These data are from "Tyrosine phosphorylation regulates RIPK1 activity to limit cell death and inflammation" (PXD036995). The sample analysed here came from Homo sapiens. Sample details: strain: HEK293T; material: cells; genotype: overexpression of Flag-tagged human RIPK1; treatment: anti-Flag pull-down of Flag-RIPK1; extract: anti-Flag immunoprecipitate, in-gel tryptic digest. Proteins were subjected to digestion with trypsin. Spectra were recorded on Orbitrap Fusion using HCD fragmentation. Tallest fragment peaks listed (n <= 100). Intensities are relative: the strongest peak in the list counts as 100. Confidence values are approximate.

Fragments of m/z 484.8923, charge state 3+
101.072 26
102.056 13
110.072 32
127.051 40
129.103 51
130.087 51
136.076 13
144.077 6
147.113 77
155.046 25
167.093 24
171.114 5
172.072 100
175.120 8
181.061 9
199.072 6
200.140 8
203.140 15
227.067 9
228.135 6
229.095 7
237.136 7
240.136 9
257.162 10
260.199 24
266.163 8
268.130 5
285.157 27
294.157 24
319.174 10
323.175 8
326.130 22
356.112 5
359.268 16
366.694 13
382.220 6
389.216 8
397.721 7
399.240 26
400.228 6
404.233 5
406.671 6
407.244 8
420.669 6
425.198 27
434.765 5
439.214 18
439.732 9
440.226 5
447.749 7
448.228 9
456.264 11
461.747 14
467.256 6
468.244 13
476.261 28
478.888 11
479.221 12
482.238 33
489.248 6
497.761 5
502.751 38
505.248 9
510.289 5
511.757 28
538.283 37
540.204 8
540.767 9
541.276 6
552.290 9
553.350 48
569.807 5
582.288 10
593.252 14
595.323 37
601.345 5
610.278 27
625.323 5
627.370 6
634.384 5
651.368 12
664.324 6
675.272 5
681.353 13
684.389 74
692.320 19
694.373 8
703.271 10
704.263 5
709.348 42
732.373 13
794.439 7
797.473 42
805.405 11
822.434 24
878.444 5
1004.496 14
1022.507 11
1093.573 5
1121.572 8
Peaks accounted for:
  101.072 a1
  102.056 imm. E
  110.072 imm. H
  136.076 imm. Y
  175.120 y1
  227.067 b2-NH3
  319.174 y3
  356.112 b3-NH3
  366.694 y6^2
  420.669 b7-H2O^2
  448.228 y7^2
  478.888 precursor-H2O^3
  479.221 precursor-H2O^3 M+1
  482.238 y4
  505.248 y8^2
  540.204 b5-H2O
  540.767 y9^2
  595.323 y5
  703.271 b6-H2O
Likeliest peptide: QDEANYHLYGSR - 99%
Calculated mass: 1451.6430 Da; Bonds covered: 8 of 11; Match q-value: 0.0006; Precursor neutral mass: 1451.655 Da; Residues the ladder does not order: Q1-E3, G10-S11